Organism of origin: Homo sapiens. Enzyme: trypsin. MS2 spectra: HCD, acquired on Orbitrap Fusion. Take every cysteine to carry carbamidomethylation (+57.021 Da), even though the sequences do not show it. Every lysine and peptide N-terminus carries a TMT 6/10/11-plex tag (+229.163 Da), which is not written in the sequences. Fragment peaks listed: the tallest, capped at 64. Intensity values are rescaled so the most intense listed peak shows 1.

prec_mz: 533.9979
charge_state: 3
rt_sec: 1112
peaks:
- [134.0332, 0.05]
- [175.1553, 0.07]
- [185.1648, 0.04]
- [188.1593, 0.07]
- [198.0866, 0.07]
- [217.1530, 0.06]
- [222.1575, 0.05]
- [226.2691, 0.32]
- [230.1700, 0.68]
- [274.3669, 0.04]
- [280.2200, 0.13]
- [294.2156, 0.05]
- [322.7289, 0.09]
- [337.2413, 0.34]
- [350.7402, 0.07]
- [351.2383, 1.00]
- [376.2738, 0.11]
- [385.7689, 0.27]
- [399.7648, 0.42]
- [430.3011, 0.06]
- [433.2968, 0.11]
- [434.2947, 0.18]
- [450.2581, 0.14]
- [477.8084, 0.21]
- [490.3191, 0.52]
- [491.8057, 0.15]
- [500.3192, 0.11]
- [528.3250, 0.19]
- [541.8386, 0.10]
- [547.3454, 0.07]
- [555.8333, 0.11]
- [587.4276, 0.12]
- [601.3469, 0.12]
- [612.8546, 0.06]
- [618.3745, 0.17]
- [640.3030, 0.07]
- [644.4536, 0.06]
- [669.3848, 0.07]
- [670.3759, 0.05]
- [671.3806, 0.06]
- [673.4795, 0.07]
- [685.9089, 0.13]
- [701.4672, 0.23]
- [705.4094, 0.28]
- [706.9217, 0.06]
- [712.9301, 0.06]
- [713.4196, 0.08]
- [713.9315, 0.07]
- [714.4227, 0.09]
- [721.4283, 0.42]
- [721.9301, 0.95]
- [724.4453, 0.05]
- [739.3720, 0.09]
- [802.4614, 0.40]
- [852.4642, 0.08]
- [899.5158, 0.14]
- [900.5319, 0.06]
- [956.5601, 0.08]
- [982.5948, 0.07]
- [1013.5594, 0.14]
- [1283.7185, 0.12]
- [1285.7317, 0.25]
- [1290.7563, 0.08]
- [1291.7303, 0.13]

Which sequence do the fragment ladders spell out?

Neutral mass 1598.972 Da (precursor m/z 533.9979, 3+).

y ions read from the C-terminal end; the starting point is water plus a proton (19.018):
y1 376.2738: +357.2560 = K(+229.16)
y2 433.2968: +57.0230 = G
y3 490.3191: +57.0223 = G
y4 618.3745: +128.0554 = Q
y5 705.4094: +87.0349 = S
y6 802.4614: +97.0520 = P
y7 899.5158: +97.0544 = P
y 1013.5594: +114.0436 = a gap consistent with N, or G + G
Subtracting the last y ion from MH+: 586.42 = K(+229.16) with the terminal +229.16

Here is the b series, read from the N-terminus and starting from a proton (1.007):
b1 587.4276: +586.4203 = K(+229.16) with the terminal +229.16
b2 644.4536: +57.0260 = G
b3 701.4672: +57.0136 = G
b 982.5948: +281.1276 = a gap, left open

The peptide assignment is KGGPPSQGGK, for which the calculated mass is 1598.971 Da.

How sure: near certain, 99%
Fragment matches: 217.1530 (y2++), 230.1700 (tag ion), 294.2156 (b1++), 322.7289 (b2++), 351.2383 (b3++), 376.2738 (y1), 399.7648 (b4++), 433.2968 (y2), 450.2581 (y7++), 490.3191 (y3), 491.8057 (b6++), 528.3250 (precursor-NH3+++), 555.8333 (b7++), 587.4276 (b1), 601.3469 (y4-NH3), 612.8546 (b9++), 618.3745 (y4), 644.4536 (b2), 673.4795 (a3), 701.4672 (b3), 705.4094 (y5), 802.4614 (y6), 899.5158 (y7), 982.5948 (b6), 1013.5594 (y9)